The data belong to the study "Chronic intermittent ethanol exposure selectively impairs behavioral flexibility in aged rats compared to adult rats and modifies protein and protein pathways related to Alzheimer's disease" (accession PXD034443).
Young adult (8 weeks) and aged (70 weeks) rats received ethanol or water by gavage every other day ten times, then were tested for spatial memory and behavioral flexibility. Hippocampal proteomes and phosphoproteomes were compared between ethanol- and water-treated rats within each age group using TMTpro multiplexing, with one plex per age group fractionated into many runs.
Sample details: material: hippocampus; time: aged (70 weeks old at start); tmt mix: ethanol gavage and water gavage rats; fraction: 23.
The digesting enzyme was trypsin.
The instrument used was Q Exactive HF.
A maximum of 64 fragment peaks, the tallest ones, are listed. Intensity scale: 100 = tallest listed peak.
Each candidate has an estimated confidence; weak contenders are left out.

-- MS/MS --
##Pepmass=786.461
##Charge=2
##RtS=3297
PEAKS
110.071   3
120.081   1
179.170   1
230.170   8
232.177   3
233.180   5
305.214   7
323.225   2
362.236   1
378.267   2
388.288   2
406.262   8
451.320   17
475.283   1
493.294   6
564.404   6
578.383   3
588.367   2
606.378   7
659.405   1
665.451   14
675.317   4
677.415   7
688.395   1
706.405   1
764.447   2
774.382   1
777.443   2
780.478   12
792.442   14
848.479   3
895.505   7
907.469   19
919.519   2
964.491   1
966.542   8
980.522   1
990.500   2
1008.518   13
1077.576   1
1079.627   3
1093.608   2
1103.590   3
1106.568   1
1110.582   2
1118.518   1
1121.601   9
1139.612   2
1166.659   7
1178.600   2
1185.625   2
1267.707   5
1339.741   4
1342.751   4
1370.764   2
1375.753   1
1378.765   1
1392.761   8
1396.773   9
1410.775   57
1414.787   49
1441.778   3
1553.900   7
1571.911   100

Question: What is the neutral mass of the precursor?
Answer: 1570.907 Da, from (m/z − 1.00728) × 2.

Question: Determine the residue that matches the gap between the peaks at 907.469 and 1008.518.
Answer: It works out to 101.049, which fits threonine (T) (residue mass 101.048).

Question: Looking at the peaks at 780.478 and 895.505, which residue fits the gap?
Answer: The step is 115.027; aspartate (D) has residue mass 115.027 and matches it.

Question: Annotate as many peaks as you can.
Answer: intact tag = 305.214, a1 = 378.267, b1 = 406.262, y1 = 451.320, b2-H2O = 475.283, b2 = 493.294, y2 = 564.404, a3 = 578.383, b3-H2O = 588.367, b3 = 606.378, b4-H2O = 659.405, y3 = 665.451, b4 = 677.415, a5 = 764.447, y4 = 780.478, b5 = 792.442, y5 = 895.505, b6 = 907.469, y6 = 966.542, a7 = 980.522, b7-H2O = 990.500, b7 = 1008.518, y7 = 1079.627, a8 = 1093.608, b8-H2O = 1103.590, b8 = 1121.601, y8 = 1166.659, p = 1571.911

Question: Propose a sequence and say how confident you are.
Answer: (tmtpro)-TSLADDTLK(tmtpro) (99%)

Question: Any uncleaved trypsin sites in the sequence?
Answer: The peptide contains none.

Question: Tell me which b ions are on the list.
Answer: b1, b2, b3, b4, b5, b6, b7 and b8.

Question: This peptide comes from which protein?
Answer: Dystonin (Dst, A0A8I5ZQD4), residues 6868 to 6876 (shared; other genes: 1).

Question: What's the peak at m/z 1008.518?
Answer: It is b7 at m/z 1008.518: the first 7 residues (TSLADDT), charge 1+.